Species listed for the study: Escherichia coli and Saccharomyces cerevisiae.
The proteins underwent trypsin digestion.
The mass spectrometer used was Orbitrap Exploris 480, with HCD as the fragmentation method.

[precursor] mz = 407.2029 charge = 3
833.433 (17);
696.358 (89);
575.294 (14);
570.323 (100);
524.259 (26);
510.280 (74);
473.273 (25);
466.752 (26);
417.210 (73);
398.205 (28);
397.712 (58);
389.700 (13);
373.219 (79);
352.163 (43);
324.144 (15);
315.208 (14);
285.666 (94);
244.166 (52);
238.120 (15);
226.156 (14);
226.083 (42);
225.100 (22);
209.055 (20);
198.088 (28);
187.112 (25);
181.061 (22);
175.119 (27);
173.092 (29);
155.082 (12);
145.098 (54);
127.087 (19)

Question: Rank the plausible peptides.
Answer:
1. ATDVHWHPTR (confidence 99%)

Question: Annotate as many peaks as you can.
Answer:
m/z 145.098: a2
m/z 155.082: b2-H2O
m/z 173.092: b2
m/z 175.119: y1
m/z 187.112: y3++
m/z 324.144: int HW
m/z 352.163: int DVH
m/z 373.219: y3
m/z 417.210: y6++
m/z 510.280: y4
m/z 524.259: y8++
m/z 696.358: y5

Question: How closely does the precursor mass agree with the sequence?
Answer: The calculated m/z comes out at 407.2037, for an error of -2.1 ppm.

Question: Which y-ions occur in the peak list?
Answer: y1, y3, y4, y5, y6 and y8.

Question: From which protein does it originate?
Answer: Probable DNA endonuclease SmrA (smrA, P76053, Escherichia coli), residues 22 to 31.